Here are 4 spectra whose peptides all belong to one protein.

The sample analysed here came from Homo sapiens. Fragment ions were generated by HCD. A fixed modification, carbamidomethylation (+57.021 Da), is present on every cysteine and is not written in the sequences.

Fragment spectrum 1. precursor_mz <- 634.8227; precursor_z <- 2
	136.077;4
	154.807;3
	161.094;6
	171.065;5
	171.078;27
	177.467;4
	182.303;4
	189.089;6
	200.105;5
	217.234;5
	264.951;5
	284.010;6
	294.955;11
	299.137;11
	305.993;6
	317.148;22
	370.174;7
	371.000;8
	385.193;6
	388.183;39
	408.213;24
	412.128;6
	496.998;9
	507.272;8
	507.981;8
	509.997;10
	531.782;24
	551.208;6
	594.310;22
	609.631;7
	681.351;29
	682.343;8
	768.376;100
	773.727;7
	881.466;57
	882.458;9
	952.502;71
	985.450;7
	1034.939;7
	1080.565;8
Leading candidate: STQALSSSVSSSK
Confidence: near certain
Assignments:
a2 161.094
b2-H2O 171.078
b2 189.089
int QA 200.105
b3-H2O 299.137
b3 317.148
b4-H2O 370.174
b4 388.183
y4 408.213
y5 507.272
y11-H2O²⁺ 531.782
y6 594.310
y7 681.351
y8 768.376
y9 881.466
y10 952.502
y11 1080.565

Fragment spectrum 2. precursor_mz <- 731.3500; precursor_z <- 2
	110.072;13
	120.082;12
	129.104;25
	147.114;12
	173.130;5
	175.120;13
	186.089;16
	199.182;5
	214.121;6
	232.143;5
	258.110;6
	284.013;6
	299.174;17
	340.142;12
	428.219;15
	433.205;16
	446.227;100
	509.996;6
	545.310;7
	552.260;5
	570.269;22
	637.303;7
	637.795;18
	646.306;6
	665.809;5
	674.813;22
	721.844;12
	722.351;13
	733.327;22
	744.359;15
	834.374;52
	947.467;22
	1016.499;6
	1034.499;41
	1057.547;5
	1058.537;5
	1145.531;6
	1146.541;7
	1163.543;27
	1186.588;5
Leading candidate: IGQESITYHNGDK
Confidence: very likely
Assignments:
Imm-H 110.072
y1-H2O 129.104
y1 147.114
int GQ 186.089
int QE 258.110
b3 299.174
b4 428.219
y4 433.205
y5-H2O 552.260
y5 570.269
y11-H2O²⁺ 637.303
y11-NH3²⁺ 637.795
y11²⁺ 646.306
y12-H2O²⁺ 665.809
y12²⁺ 674.813
precursor-H2O²⁺ 722.351
y6 733.327
y7 834.374
y8 947.467
y9-H2O 1016.499
y9 1034.499
y10-H2O 1145.531
y10-H2O 13C 1146.541
y10 1163.543

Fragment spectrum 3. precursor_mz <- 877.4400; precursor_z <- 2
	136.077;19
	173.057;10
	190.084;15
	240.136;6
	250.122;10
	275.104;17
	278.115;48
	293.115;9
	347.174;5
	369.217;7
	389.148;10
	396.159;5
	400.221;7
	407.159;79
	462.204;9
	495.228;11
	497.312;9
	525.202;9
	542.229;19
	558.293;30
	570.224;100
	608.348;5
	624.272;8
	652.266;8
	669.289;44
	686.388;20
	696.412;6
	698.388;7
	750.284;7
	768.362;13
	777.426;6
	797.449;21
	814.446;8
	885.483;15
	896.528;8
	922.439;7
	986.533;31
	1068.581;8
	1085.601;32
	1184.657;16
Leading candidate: [Acetyl]-SYNYVVTAQKPTAVNG
Confidence: very likely
Assignments:
Imm-Y 136.077
y2-NH3 173.057
y2 190.084
int YN-CO 250.122
b2-H2O 275.104
int YN 278.115
b2 293.115
int PTAV 369.217
b3-H2O 389.148
int VTAQ 400.221
b3 407.159
a4 542.229
y6 558.293
b4 570.224
b5-NH3 652.266
b5 669.289
y7 686.388
b6 768.362
y8 814.446
y9 885.483
b8-H2O 922.439
y10 986.533
y11-NH3 1068.581
y11 1085.601

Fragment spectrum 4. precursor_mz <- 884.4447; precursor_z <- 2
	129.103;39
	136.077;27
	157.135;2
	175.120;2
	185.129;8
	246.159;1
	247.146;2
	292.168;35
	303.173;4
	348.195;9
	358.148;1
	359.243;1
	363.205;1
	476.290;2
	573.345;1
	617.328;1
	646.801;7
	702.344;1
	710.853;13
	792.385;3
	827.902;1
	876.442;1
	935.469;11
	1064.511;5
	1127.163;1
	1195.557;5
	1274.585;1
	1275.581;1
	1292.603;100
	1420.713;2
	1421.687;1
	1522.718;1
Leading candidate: LAYKPMEGNFEEIAR
Confidence: near certain
Assignments:
Imm-Y 136.077
a2 157.135
y1 175.120
b2 185.129
y2 246.159
int YK 292.168
b3 348.195
int PME 358.148
y3 359.243
int AYK 363.205
b4 476.290
b5 573.345
y5 617.328
y11²⁺ 646.801
y12-NH3²⁺ 702.344
y12²⁺ 710.853
y13²⁺ 792.385
y14²⁺ 827.902
y8 935.469
y9 1064.511
y10 1195.557
y11-H2O 1274.585
y11-NH3 1275.581
y11 1292.603
y12 1420.713
b13 1522.718

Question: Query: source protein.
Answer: DNA damage-binding protein 1 (DDB1, Q16531).

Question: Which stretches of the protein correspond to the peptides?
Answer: SYNYVVTAQKPTAVNG (2-17), IGQESITYHNGDK (232-244), STQALSSSVSSSK (757-769), LAYKPMEGNFEEIAR (933-947).

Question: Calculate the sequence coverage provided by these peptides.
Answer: 5% of the protein: 57 of 1140 residues.